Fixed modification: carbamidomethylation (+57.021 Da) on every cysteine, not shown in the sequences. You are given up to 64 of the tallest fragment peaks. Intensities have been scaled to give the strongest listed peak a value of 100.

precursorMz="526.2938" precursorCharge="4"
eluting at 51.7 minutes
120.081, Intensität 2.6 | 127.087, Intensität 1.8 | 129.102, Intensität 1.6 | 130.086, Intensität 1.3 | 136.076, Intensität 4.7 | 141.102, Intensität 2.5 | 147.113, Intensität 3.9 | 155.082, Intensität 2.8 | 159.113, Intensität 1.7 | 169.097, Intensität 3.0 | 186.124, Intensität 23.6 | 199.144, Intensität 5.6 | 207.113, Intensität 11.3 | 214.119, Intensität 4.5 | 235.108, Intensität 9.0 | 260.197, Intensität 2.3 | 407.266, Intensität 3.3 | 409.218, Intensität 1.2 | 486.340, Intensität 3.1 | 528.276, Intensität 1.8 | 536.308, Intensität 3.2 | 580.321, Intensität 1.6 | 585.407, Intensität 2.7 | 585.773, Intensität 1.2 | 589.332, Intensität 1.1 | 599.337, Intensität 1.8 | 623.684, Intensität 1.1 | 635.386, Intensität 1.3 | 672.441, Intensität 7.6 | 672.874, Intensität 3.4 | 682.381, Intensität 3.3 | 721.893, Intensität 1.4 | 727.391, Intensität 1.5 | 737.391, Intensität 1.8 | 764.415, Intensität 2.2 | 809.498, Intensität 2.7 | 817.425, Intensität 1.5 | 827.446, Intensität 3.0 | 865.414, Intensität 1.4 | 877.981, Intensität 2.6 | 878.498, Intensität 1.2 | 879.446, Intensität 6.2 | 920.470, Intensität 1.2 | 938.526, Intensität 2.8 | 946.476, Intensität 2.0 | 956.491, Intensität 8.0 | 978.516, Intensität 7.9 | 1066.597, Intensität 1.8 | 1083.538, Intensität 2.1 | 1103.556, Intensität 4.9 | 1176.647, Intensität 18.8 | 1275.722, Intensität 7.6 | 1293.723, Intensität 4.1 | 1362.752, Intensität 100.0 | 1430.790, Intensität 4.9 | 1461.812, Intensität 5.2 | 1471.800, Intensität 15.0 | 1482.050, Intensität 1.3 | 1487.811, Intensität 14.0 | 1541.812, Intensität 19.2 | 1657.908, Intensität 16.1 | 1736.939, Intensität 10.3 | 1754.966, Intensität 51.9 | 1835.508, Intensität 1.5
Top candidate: AYIPGIGHNLQEHSVVLVR
Confidence: 99%
Modified residues: none
Elemental formula: C95H152N28O26
Calculated monoisotopic mass: 2101.1433 Da
Mass error: +1.3 ppm
Share of listed intensity explained: 35%
Bonds covered: 12 of 18
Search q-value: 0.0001
Source protein: Small ribosomal subunit protein uS12 (rpsL, P0A0G7)
Location: 78-96
Cleavage: one end was not made by the enzyme
Stretches of unproven order: A1-Y2, G5-I6, N9-L10, V16-R19
Peak identities:
y4	486.340
y5	585.407
y6	672.441
y7	809.498
y8	938.526
y9	1066.597
y11	1293.723
y12	1430.790
y13	1487.811
y15	1657.908
y16	1754.966
y16(2+)	877.981
b2	235.108
y11-18	1275.722
y16-18	1736.939
a2	207.113
imm. Y	136.076

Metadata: This sample is of Staphylococcus aureus origin. Enzymatic digestion was performed using trypsin. The data come from Orbitrap Fusion Lumos.